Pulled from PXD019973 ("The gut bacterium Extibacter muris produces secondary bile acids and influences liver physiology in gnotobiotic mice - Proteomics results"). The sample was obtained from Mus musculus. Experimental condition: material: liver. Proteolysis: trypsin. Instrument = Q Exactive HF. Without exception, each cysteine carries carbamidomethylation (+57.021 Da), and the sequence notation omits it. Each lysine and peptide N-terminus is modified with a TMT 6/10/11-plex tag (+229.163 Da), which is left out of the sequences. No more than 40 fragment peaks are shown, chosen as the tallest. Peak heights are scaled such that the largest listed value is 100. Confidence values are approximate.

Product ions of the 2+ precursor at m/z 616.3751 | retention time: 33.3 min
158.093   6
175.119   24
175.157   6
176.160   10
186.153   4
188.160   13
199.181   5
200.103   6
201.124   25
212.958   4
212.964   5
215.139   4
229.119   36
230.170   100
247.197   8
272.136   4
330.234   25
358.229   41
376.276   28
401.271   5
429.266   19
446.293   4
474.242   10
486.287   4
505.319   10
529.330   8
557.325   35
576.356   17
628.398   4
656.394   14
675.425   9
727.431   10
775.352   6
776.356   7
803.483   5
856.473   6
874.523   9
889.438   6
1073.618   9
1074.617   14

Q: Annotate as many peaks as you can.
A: y1 +K = 376.276 | y2 +E = 505.319 | y3 +A = 576.356 | y4 +V = 675.425 | y5 +Q = 803.483 | y6 +A = 874.523 | b1 +Q = 358.229 | b2 +A = 429.266 | b3 +Q = 557.325 | b4 +V = 656.394 | b5 +A = 727.431 | b6 +E = 856.473 | a1 = 330.234 | a2 = 401.271 | a3 = 529.330 | a4 = 628.398 | int. AQ = 200.103 | whole tag = 230.170

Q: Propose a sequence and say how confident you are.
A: QAQVAEK (99%)

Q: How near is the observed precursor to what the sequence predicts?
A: The theoretical m/z is 616.3742, which gives an error of +1.5 ppm.

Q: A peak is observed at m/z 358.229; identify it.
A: m/z: 358.229 | Ion: b1 | Description: the first residue (Q), charge 1+

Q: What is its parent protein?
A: ADP-ribosylation factor GTPase-activating protein 2 (Arfgap2, Q99K28), residues 246 to 252.

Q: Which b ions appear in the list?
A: b1, b2, b3, b4, b5 and b6.